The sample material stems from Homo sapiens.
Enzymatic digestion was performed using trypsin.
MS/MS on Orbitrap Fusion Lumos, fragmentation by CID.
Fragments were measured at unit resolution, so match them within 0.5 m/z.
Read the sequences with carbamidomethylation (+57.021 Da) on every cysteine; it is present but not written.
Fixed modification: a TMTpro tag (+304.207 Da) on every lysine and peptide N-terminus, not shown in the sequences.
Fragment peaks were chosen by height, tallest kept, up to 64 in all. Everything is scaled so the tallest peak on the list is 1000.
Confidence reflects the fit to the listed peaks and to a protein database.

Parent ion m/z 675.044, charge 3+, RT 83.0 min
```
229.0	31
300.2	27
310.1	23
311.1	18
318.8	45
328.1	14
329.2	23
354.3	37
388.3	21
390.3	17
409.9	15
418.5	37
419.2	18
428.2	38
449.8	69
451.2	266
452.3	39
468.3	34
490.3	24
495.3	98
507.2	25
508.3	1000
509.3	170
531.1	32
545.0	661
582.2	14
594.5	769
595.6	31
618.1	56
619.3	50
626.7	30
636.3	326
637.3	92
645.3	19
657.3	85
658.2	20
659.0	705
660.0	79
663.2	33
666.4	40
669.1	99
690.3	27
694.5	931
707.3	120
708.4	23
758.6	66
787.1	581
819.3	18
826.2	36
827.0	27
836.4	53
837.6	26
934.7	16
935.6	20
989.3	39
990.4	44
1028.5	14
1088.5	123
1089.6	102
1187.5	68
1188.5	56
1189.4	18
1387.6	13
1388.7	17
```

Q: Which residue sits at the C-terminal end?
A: Lysine, K.

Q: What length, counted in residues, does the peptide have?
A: 12 amino acid residues.

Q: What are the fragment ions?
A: y1 at 451.2 | y2 at 508.3 | y3 at 636.3 | y3^2 at 318.8 | y4 at 707.3 | y4^2 at 354.3 | y5 at 836.4 | y6^2 at 468.3 | b3 at 666.4 | b4 at 826.2 | b5 at 989.3 | b5^2 at 495.3 | b6 at 1088.5 | b6^2 at 545.0 | b7 at 1187.5 | b7^2 at 594.5 | b8^2 at 659.0 | b9 at 1387.6 | b9^2 at 694.5 | b11^2 at 787.1 | y2-18 at 490.3 | y4-17 at 690.3 | parent-18^3 at 669.1 | y1 M+1 at 452.3 | y2 M+1 at 509.3 | y3 M+1 at 637.3 | y4 M+1 at 708.4 | b6 M+1 at 1089.6 | b7 M+1 at 1188.5

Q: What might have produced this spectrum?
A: TFLCYVVEAQGK (secure, 99%)

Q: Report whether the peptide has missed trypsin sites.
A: No missed cleavages.

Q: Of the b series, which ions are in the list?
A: b3, b4, b5, b6, b7, b8, b9 and b11.

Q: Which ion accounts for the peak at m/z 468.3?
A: The ion observed at m/z 468.3 is y6^2. It represents the last 6 residues (VEAQGK), charge 2+.

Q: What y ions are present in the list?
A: y1, y2, y3, y4, y5 and y6.